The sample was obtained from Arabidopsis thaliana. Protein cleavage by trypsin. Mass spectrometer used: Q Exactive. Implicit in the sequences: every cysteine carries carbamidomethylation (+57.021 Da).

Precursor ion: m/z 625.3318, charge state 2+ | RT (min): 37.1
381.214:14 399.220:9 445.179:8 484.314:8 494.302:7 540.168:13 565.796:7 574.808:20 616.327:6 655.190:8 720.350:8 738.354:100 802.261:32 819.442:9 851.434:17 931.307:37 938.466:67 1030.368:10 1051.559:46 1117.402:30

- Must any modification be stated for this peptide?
  None to report.

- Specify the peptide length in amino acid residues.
  Residue count: 11.

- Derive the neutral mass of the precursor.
  That works out to 1248.649 Da: (m/z − 1.00728) × 2.

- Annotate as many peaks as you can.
  738.354 y6 | 851.434 y7 +L | 938.466 y8 +S | 1051.559 y9 +L | 574.808 y10(2+) +P | 399.220 b4 | 720.350 y6-H2O | 565.796 y10-H2O(2+) | 381.214 b4-H2O | 494.302 b5-H2O | 616.327 p-H2O(2+) | 445.179 int. PMDT

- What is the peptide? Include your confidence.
  TPLSLPMDTFK
Conf.: 0.99

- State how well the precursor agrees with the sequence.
  Theoretical m/z = 625.3285, thus error = +5.3 ppm.

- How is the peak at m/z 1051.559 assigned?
  What appears at m/z 1051.559 is y9, namely the last 9 residues (LSLPMDTFK), charge 1+.

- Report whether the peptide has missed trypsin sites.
  It has none.